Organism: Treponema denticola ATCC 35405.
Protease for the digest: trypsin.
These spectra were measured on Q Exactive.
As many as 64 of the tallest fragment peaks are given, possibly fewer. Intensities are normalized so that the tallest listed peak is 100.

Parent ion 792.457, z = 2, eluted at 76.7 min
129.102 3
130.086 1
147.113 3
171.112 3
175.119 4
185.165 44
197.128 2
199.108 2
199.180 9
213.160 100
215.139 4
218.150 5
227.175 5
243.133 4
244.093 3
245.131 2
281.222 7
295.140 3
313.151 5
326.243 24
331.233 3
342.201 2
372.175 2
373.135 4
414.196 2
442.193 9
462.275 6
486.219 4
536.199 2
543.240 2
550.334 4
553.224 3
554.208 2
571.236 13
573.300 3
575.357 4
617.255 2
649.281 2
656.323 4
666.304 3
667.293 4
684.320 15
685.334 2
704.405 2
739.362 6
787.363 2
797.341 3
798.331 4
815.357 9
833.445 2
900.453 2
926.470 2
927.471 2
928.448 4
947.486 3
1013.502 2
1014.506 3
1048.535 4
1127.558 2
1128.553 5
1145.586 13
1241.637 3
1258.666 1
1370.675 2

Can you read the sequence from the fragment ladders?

Precursor: m/z 792.457; charge: 2+; neutral mass: 1582.899 Da.

y series from the C-terminal end, starting value H2O + H+ (19.018):
y1 147.113: +128.095 = K
y2 218.150: +71.037 = A
y3 331.233: +113.083 = L/I
y4 462.275: +131.042 = M
y5 575.357: +113.082 = L/I
y6 704.405: +129.048 = E
y7 833.445: +129.040 = E
y8 947.486: +114.041 = N
y9 1048.535: +101.049 = T
y10 1145.586: +97.051 = P
y11 1258.666: +113.080 = L/I
The gap from the last y ion to the whole peptide (MH+) is 325.24, which corresponds to an open gap

b fragments, read from the N-terminus, starting with one proton (1.007):
b2 213.160: +212.153 = possibly L/I + V
b3 326.243: +113.083 = L/I

These steps get as far as <gap 212.153>LLPTNEELMLAK, leaving the gaps open. Each L may be isoleucine.

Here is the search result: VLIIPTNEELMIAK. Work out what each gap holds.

- VL: calculated 212.152, observed 212.153
Whole peptide: calculated 1582.900 Da, measured 1582.899.

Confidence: 0.99
Assigned peaks: 129.102 y1-18, 130.086 y1-17, 147.113 y1, 171.112 internal PT-28, 185.165 a2, 199.108 internal PT, 199.180 internal LI-28, 213.160 b2, 215.139 internal EL-28, 218.150 y2, 227.175 internal LI, 243.133 internal EL, 244.093 internal NE, 245.131 internal LM, 295.140 internal PTN-18, 313.151 internal PTN, 326.243 b3, 331.233 y3, 372.175 internal EEL, 373.135 internal NEE, 442.193 internal PTNE, 462.275 y4, 486.219 internal NEEL, 571.236 internal PTNEE, 573.300 y10^2, 575.357 y5, 684.320 internal PTNEEL, 704.405 y6, 833.445 y7, 947.486 y8, 1048.535 y9, 1128.553 y10-17, 1145.586 y10, 1241.637 y11-17, 1258.666 y11
Likely also present: VLELNSFNDYVLR, 2+, precursor 791.42. Ions: 175.119 y1, 342.201 b3, 550.334 y4, 926.470 y7, 1013.502 y8